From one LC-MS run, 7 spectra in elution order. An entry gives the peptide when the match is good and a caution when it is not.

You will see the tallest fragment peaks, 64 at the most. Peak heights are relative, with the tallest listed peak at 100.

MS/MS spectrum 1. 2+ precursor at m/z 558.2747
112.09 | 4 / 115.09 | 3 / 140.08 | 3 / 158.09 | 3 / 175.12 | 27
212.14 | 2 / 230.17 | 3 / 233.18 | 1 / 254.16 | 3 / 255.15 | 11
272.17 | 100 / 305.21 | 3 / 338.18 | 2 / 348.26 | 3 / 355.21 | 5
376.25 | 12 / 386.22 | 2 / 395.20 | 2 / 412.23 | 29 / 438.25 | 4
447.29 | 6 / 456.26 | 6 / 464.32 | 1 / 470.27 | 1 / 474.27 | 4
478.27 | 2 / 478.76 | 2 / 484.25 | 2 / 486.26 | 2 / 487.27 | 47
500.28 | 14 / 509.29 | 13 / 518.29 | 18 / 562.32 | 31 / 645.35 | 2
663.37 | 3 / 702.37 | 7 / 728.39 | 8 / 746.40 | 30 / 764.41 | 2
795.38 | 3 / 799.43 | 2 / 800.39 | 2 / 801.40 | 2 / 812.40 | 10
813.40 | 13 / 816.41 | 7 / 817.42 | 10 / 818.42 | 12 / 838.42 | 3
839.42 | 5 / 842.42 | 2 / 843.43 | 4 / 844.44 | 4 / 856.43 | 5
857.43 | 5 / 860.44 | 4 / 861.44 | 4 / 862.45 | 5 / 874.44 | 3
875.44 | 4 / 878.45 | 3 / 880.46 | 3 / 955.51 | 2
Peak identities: 112.09 -> R-17 immonium, 158.09 -> y1-17, 175.12 -> y1, 254.16 -> y2-18, 255.15 -> y2-17, 272.17 -> y2, 305.21 -> tag ion, 348.26 -> a1, 355.21 -> y3-98, 376.25 -> b1, 447.29 -> b2, 456.26 -> y4-98, 509.29 -> precursor-98^2, 562.32 -> b3, 645.35 -> b4-18, 663.37 -> b4, 746.40 -> b5-98
Call: [TMTpro]-AADTT[Phospho]PR 0.99
Intensity explained: 48%; Cleavages seen: 6 of 6; Precursor neutral mass: 1114.535 Da

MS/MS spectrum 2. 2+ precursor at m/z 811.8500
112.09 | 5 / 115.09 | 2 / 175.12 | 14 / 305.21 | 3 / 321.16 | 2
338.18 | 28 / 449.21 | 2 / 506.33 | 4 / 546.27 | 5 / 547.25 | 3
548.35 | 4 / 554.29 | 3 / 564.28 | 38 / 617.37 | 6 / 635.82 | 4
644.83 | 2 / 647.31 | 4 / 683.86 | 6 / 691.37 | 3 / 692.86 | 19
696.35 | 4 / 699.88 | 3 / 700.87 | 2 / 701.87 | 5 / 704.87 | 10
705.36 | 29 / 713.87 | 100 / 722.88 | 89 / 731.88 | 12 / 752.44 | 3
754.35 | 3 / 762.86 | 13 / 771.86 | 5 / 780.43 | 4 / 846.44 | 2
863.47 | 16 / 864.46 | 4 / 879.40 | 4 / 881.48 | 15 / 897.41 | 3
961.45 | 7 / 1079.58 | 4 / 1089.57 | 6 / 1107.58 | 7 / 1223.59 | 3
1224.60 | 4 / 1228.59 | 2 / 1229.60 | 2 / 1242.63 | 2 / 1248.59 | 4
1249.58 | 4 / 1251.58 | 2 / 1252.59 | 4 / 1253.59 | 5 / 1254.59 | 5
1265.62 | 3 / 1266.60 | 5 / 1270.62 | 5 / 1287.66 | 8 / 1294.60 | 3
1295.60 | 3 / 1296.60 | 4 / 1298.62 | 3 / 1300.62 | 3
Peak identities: 112.09 -> R-17 immonium, 175.12 -> y1, 305.21 -> tag ion, 321.16 -> y2-17, 338.18 -> y2, 449.21 -> y3-18, 546.27 -> y4-18, 547.25 -> y4-17, 548.35 -> b2, 564.28 -> y4, 617.37 -> b3-98, 647.31 -> y5-98, 762.86 -> precursor-98^2, 780.43 -> b4-98, 961.45 -> b5-98
Call: [TMTpro]-SRS[Phospho]YT[Phospho]PEYR 0.65; else [TMTpro]-S[Phospho]RSYT[Phospho]PEYR 0.30
The fragments leave the site open.
Protein: Transformer-2 protein homolog alpha (TRA2A, Q13595); Precursor neutral mass: 1621.685 Da

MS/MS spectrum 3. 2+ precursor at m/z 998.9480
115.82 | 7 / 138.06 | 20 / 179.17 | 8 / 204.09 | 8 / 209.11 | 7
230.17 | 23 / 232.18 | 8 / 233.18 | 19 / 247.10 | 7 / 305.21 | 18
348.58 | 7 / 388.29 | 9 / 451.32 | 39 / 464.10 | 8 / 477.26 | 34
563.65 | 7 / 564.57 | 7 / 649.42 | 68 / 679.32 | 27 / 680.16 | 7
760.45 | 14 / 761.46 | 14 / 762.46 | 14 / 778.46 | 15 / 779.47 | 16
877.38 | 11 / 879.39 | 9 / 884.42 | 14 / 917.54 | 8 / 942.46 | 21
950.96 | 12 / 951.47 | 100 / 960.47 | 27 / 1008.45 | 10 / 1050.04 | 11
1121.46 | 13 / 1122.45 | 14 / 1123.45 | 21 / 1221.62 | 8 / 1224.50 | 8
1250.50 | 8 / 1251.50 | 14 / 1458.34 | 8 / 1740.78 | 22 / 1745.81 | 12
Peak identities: 305.21 -> tag ion, 451.32 -> y1, 477.26 -> b2, 649.42 -> y3, 679.32 -> b4, 760.45 -> y4-18, 778.46 -> y4, 877.38 -> b6-98, 1121.46 -> b8-98, 1250.50 -> b9-98
Call: [TMTpro]-GDSDS[Phospho]EEDEPTK[TMTpro] 0.95
Intensity explained: 32%; Cleavages seen: 5 of 11; Protein: Proline-rich protein PRCC (PRCC, Q92733); Precursor neutral mass: 1995.881 Da

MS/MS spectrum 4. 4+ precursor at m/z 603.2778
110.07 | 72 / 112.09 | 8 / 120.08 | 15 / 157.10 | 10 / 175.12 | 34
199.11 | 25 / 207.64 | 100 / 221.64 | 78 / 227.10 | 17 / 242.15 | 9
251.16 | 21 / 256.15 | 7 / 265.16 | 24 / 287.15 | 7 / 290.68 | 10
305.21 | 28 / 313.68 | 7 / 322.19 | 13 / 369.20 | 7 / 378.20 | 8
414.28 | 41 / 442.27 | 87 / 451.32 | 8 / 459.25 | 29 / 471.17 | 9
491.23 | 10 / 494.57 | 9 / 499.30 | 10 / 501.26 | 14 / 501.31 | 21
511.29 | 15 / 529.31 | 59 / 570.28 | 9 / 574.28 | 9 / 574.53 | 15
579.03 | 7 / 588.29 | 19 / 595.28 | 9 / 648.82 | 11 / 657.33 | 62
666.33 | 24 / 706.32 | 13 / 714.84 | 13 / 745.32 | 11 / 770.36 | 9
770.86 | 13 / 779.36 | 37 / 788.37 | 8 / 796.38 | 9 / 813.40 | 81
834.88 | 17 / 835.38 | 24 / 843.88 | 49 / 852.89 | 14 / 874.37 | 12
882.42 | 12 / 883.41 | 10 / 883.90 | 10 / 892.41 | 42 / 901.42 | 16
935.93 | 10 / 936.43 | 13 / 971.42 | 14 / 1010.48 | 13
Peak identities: 110.07 -> H immonium, 112.09 -> R-17 immonium, 120.08 -> F immonium, 175.12 -> y1, 199.11 -> PE-28 internal, 221.64 -> b1^2, 227.10 -> PE internal, 256.15 -> b2-18^2, 265.16 -> b2^2, 305.21 -> tag ion, 313.68 -> b3^2, 322.19 -> y2, 369.20 -> b4-18^2, 378.20 -> b4^2, 414.28 -> a1, 442.27 -> b1, 459.25 -> y3, 471.17 -> PEED internal, 491.23 -> b6-18^2, 501.31 -> a2, 511.29 -> b2-18, 529.31 -> b2, 570.28 -> y4-18, 588.29 -> y4, 657.33 -> y10-98^2, 706.32 -> y10^2, 714.84 -> y11-98^2, 779.36 -> y12-98^2, 796.38 -> y6-17, 813.40 -> y6, 843.88 -> y13-98^2, 882.42 -> y7-98, 892.41 -> y14-98^2, 935.93 -> y15-98^2, 936.43 -> y15-98^2 isotope, 1010.48 -> y8-98
Call: [TMTpro]-HSPEEDFRQS[Phospho]PQEHFR 0.99
Intensity explained: 70%; Cleavages seen: 10 of 15; Protein: RNA-binding protein 12B (RBM12B, Q8IXT5); Precursor neutral mass: 2409.082 Da

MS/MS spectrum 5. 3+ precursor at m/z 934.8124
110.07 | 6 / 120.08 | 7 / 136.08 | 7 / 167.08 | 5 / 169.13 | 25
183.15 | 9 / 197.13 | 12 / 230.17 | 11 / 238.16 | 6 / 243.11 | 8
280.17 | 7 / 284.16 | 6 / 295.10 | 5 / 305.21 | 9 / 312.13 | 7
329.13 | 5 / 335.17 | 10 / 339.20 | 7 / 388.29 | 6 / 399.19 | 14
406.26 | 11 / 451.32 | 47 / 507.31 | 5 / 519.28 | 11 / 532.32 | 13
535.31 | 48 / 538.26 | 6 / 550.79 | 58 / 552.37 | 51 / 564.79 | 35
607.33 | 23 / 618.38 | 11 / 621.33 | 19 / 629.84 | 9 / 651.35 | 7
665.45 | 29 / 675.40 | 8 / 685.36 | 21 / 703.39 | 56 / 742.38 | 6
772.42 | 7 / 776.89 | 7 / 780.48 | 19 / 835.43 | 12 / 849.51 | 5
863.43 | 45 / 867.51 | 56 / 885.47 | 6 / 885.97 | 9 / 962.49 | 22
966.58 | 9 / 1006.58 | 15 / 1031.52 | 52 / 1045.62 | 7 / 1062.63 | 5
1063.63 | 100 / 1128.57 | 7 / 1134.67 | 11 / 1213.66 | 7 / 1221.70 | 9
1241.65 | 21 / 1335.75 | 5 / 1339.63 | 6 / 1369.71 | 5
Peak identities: 169.13 -> PV-28 internal, 197.13 -> PV internal, 243.11 -> QN internal, 284.16 -> PVS internal, 305.21 -> tag ion, 329.13 -> PAC[Carbamidomethyl] internal, 339.20 -> PIQ internal, 399.19 -> PVSD internal, 406.26 -> b1, 451.32 -> y1, 507.31 -> a2, 532.32 -> y7^2, 535.31 -> b2, 552.37 -> y2, 665.45 -> y3, 675.40 -> a4, 703.39 -> b4, 780.48 -> y4, 835.43 -> a5, 849.51 -> y5-18, 863.43 -> b5, 867.51 -> y5, 962.49 -> b6, 966.58 -> y6, 1031.52 -> b7-98, 1045.62 -> y7-18, 1063.63 -> y7, 1128.57 -> b8-98, 1134.67 -> y8, 1221.70 -> y9, 1241.65 -> b9-98, 1335.75 -> y10, 1339.63 -> b9, 1369.71 -> b10-98
Call: [TMTpro]-TEPAC[Carbamidomethyl]VS[Phospho]PIQNSAPVSDLTK[TMTpro] 0.99
Intensity explained: 68%; Cleavages seen: 16 of 19; Protein: Zinc finger protein basonuclin-2 (BNC2, Q6ZN30); Precursor neutral mass: 2801.415 Da

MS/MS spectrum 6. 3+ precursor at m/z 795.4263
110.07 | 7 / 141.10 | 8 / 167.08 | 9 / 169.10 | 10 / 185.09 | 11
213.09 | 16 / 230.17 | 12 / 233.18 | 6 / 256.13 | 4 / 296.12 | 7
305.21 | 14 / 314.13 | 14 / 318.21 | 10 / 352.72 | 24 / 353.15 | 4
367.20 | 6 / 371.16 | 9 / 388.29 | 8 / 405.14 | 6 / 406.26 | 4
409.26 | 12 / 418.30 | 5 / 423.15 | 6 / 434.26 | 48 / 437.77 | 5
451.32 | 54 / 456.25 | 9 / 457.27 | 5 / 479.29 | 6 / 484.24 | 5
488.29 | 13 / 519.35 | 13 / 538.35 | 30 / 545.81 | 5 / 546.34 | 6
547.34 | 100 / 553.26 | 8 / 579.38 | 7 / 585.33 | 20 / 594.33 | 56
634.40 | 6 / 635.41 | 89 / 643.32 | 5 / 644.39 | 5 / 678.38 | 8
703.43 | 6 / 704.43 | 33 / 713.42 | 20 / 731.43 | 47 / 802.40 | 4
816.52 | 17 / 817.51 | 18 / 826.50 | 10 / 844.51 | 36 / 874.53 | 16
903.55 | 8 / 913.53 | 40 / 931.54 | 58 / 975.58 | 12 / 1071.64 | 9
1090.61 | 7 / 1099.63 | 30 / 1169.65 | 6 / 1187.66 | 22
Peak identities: 141.10 -> PA-28 internal, 167.08 -> PS-18 internal, 169.10 -> PA internal, 185.09 -> PS internal, 213.09 -> PD internal, 256.13 -> SPA internal, 296.12 -> PDT-18 internal, 305.21 -> tag ion, 314.13 -> PDT internal, 318.21 -> y3^2, 352.72 -> y4-98^2, 371.16 -> PDTG internal, 406.26 -> a1, 409.26 -> y5-98^2, 434.26 -> b1, 437.77 -> y6-98^2, 451.32 -> y1, 484.24 -> PDTGL internal, 488.29 -> y7-98^2, 519.35 -> a2, 538.35 -> y2, 545.81 -> y8-98^2, 547.34 -> b2, 594.33 -> y9-98^2, 635.41 -> y3, 643.32 -> y9^2, 644.39 -> b3, 678.38 -> y11-98^2, 704.43 -> y4-98, 713.42 -> b4-18, 731.43 -> b4, 802.40 -> y4, 816.52 -> a5, 817.51 -> y5-98, 826.50 -> b5-18, 844.51 -> b5, 874.53 -> y6-98, 903.55 -> a6, 913.53 -> b6-18, 931.54 -> b6, 975.58 -> y7-98, 1071.64 -> a8, 1090.61 -> y8-98, 1099.63 -> b8, 1187.66 -> y9-98
Call: [TMTpro]-ELPSLSPAPDTGLS[Phospho]PSK[TMTpro] 0.99
Intensity explained: 88%; Cleavages seen: 11 of 16; Protein: Phosphatidylinositol 4-kinase beta (PI4KB, Q9UBF8); Precursor neutral mass: 2383.257 Da

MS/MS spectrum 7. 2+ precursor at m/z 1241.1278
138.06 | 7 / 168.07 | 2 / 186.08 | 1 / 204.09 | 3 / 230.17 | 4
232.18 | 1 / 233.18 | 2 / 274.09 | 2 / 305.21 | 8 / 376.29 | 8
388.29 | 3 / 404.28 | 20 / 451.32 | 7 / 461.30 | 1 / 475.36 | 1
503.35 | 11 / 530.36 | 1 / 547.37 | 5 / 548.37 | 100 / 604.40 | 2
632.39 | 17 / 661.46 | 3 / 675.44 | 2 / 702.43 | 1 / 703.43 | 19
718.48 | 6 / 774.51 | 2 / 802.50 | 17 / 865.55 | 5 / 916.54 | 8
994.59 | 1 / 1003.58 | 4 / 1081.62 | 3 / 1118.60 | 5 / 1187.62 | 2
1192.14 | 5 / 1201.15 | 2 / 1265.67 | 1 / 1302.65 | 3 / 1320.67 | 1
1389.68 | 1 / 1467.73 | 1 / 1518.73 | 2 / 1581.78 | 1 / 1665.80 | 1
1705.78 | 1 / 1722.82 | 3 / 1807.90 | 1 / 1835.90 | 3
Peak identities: 305.21 -> tag ion, 376.29 -> a1, 404.28 -> b1, 451.32 -> y1, 475.36 -> a2, 503.35 -> b2, 530.36 -> y2-18, 548.37 -> y2, 604.40 -> a3, 632.39 -> b3, 661.46 -> y3, 675.44 -> a4, 703.43 -> b4, 718.48 -> y4, 774.51 -> a5, 802.50 -> b5, 865.55 -> y5, 916.54 -> b6, 994.59 -> y6, 1003.58 -> b7, 1081.62 -> y7, 1118.60 -> b8, 1187.62 -> b9-98, 1192.14 -> precursor-98^2, 1265.67 -> y9-98, 1302.65 -> b10-98, 1389.68 -> b11-98, 1467.73 -> y11-98, 1518.73 -> b12-98, 1581.78 -> y12-98, 1665.80 -> b13-98, 1722.82 -> b14-98, 1835.90 -> b15-98
Call: [TMTpro]-VVEAVNSDS[Phospho]DSEFGIPK[TMTpro] 0.95; else [TMTpro]-VVEAVNSDSDS[Phospho]EFGIPK[TMTpro] 0.05
The fragments leave the site open.
Intensity explained: 88%; Cleavages seen: 15 of 16; Protein: DNA topoisomerase 2-beta (TOP2B, Q02880); Precursor neutral mass: 2480.241 Da

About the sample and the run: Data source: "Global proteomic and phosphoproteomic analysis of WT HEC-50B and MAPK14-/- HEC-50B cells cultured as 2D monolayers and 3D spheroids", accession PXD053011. The specimen is from Homo sapiens. Sample conditions: strain: HEC-50B; material: cells; time: 12 days culture; extract: phosphopeptides (Fe-NTA enrichment); mixed conditions: wild type and MAPK14 knockout, 2D monolayer and 3D spheroid; fraction: 3. Protease for the digest: trypsin. Spectra were acquired by HCD fragmentation; the instrument was Orbitrap Exploris 480.